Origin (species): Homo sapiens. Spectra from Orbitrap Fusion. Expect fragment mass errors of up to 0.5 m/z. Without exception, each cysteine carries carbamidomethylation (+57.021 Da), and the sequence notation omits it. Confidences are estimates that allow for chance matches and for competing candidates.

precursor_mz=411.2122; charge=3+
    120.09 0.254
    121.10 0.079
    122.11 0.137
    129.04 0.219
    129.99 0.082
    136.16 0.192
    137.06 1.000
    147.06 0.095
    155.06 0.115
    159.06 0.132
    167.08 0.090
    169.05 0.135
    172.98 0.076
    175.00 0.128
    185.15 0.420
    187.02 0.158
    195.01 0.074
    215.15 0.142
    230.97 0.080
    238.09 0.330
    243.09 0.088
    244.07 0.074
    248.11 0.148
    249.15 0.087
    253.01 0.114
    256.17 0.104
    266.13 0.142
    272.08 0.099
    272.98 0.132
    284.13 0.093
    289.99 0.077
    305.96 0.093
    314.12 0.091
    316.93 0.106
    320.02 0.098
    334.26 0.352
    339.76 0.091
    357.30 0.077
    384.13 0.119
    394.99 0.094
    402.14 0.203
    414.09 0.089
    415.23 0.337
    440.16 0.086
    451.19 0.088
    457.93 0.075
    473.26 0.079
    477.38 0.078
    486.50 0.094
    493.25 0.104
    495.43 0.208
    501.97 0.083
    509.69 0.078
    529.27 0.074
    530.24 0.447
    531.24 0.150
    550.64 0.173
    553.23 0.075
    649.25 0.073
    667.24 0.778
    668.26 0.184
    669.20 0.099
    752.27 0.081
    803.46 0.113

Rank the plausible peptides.
  IEGEK[Label:13C(6)15N(2)]HDMVR[Label:13C(6)15N(4)], probability 0.99

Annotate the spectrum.
167.08 -> y1-H2O; 185.15 -> y1; 215.15 -> a2 or b4++; 243.09 -> b2; 266.13 -> y2-H2O or y4++; 272.08 -> a3; 284.13 -> y2; 334.26 -> y5++; 402.14 -> y6++; 415.23 -> y3; 457.93 -> y7-H2O++; 495.43 -> y8++; 530.24 -> y4; 531.24 -> y4 isotope; 649.25 -> y5-H2O; 667.24 -> y5; 668.26 -> y5 isotope; 803.46 -> y6

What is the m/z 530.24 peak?
Identity of m/z 530.24: y4 - the last 4 residues (DMVR), charge 1+.

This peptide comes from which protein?
Beta-catenin-like protein 1 (CTNNBL1, Q8WYA6), residues 459 to 468.